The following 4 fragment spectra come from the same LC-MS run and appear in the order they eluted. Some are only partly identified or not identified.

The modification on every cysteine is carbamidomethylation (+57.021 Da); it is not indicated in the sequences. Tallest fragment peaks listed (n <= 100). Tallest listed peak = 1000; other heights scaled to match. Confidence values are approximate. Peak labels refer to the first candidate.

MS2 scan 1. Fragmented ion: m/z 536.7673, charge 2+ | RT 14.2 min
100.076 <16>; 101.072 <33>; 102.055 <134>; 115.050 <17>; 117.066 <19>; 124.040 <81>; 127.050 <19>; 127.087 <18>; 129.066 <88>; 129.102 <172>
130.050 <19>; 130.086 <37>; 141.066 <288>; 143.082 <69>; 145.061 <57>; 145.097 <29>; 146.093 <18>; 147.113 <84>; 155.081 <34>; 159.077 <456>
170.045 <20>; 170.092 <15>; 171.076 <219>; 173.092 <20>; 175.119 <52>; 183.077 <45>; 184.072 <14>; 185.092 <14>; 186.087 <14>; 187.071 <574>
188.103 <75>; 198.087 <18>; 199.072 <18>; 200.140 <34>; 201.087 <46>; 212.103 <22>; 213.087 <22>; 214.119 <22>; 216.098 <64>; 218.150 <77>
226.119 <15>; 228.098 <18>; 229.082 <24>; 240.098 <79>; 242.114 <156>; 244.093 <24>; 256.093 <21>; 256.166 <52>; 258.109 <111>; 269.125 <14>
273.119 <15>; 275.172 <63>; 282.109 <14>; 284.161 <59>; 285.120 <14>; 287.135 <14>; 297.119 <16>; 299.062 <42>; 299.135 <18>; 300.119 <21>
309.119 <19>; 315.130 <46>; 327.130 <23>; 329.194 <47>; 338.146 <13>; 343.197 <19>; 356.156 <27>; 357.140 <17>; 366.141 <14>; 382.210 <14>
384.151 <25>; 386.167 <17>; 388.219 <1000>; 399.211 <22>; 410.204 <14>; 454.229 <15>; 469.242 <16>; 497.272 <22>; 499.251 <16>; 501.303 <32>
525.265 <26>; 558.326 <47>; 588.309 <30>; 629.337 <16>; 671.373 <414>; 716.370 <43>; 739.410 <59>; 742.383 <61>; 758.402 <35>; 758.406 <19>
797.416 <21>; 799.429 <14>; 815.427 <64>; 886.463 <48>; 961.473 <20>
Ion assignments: no assignments
Proposed peptide: none found

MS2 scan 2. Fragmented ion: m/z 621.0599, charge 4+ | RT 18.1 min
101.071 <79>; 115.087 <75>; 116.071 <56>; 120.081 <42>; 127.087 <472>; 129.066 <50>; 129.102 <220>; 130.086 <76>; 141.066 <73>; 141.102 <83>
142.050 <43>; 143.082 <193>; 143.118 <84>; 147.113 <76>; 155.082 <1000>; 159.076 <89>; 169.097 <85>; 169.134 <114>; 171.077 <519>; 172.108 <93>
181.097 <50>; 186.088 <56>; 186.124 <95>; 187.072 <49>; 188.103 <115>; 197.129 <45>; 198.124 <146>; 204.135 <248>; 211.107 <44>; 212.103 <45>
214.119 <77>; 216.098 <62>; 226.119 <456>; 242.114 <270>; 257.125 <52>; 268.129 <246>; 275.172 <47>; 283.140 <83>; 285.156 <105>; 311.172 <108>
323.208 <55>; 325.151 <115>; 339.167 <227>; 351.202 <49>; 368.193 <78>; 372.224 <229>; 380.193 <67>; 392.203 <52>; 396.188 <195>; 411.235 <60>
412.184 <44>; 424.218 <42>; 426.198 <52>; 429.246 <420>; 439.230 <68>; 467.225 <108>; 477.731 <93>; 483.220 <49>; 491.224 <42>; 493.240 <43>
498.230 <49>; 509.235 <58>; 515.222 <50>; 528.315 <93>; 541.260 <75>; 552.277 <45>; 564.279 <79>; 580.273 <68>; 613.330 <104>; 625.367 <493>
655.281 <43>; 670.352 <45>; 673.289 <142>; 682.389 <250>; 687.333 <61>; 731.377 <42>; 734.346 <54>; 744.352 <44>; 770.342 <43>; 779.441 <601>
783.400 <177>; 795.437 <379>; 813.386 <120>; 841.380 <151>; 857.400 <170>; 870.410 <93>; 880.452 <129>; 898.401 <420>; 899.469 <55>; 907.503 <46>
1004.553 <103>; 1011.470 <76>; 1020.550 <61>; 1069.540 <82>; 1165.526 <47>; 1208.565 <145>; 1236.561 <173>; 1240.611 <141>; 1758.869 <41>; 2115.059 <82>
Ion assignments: no assignments
Proposed peptide: no peptide assigned

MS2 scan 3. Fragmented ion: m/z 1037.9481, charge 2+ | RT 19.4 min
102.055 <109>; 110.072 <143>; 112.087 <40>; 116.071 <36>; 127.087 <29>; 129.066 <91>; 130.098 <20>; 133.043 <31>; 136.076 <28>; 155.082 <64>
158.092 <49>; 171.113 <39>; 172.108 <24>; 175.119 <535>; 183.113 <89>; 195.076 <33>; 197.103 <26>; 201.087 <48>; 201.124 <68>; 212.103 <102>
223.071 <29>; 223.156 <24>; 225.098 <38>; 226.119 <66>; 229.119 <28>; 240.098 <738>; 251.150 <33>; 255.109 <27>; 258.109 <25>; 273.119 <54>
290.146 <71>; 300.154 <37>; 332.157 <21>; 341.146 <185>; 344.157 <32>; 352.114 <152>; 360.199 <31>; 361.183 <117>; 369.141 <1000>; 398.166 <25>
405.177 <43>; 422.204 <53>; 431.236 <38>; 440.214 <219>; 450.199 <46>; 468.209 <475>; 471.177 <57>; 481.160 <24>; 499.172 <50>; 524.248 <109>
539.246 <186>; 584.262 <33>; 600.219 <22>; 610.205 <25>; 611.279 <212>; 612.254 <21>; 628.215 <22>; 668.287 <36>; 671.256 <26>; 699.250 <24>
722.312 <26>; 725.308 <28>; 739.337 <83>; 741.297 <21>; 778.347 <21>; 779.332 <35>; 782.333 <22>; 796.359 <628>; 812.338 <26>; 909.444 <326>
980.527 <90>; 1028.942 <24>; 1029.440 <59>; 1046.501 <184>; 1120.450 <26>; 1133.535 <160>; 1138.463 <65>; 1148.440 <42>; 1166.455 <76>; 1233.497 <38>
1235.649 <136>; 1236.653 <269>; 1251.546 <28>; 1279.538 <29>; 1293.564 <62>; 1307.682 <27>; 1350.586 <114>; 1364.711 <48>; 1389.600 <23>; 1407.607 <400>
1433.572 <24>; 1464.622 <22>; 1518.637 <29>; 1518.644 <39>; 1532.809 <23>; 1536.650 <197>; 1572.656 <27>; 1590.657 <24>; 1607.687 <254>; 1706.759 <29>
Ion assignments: no assignments
Proposed peptide: no confident match

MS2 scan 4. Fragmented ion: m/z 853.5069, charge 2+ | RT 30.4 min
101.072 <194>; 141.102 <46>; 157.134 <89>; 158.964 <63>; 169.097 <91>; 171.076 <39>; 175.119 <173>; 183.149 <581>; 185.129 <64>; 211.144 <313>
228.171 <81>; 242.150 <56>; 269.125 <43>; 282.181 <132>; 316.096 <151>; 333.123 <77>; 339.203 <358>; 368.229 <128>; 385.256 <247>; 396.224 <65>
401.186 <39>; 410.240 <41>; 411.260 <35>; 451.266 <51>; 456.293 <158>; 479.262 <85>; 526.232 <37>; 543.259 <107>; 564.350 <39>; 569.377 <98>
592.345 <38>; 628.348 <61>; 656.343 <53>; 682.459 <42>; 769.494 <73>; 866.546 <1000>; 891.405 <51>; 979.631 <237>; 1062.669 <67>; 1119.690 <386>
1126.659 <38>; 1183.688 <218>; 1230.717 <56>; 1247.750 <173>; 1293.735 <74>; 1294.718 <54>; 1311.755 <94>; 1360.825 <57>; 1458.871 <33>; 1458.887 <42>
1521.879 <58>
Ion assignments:
- Q immonium, 101.07
- internal AP-CO, 141.10
- a2, 157.13
- internal AP, 169.10
- y1, 175.12
- internal PL-CO, 183.15
- b2, 185.13
- internal PL, 211.14
- internal LQ, 242.15
- b3, 282.18
- internal QGM[+15.9949], 333.12
- internal PLQ, 339.20
- y3-NH3, 368.23
- y3, 385.26
- internal PLQG, 396.22
- internal APLQ, 410.24
- internal LPSL, 411.26
- y4, 456.29
- internal PLQGM[+15.9949], 543.26
- y5, 569.38
- y11^2, 592.35
- internal PLQGM[+15.9949]L, 656.34
- y6, 682.46
- y7, 769.49
- y8, 866.55
- y9, 979.63
- y10-CH4SO, 1062.67
- y11-CH4SO, 1119.69
- y10, 1126.66
- y11, 1183.69
- y12-CH4SO, 1247.75
- y12-H2O, 1293.74
- y12-NH3, 1294.72
- y12, 1311.76
- y13-CH4SO, 1360.83
- y14, 1521.88
Proposed peptide: IAPLQGM[+15.9949]LPSLLAPLR, almost certain, 99%

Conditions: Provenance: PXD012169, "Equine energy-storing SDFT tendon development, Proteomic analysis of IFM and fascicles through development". Organism: Equus caballus. Enzyme: trypsin. Recorded on Q Exactive.